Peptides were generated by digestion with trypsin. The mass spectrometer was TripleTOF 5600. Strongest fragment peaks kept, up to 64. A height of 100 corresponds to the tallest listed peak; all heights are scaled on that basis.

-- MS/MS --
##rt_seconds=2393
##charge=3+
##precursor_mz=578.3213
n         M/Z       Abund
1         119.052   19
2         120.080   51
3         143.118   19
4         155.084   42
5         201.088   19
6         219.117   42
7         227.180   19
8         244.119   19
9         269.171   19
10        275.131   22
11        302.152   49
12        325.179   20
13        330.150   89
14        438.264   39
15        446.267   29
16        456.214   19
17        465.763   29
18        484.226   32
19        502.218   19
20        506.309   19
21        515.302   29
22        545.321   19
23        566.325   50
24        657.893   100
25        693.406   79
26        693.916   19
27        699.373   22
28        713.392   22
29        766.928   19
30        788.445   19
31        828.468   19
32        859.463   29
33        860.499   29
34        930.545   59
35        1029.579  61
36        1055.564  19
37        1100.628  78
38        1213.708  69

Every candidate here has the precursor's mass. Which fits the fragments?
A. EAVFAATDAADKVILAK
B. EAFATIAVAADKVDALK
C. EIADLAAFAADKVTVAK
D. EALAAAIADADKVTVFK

EAFATIAVAADKVDALK, option B. The matched b and y ions number 2 for A, 12 for B, 0 for C and 2 for D.

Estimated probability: 99%
Fragment ions:
y4 446.267
y5 545.321
y7 788.445
y9²⁺ 465.763
y10 1029.579
y10²⁺ 515.302
y11 1100.628
y12 1213.708
y13²⁺ 657.893
y14²⁺ 693.406
y15²⁺ 766.928
b2 201.088
b3-H2O 330.150
immonium F 120.080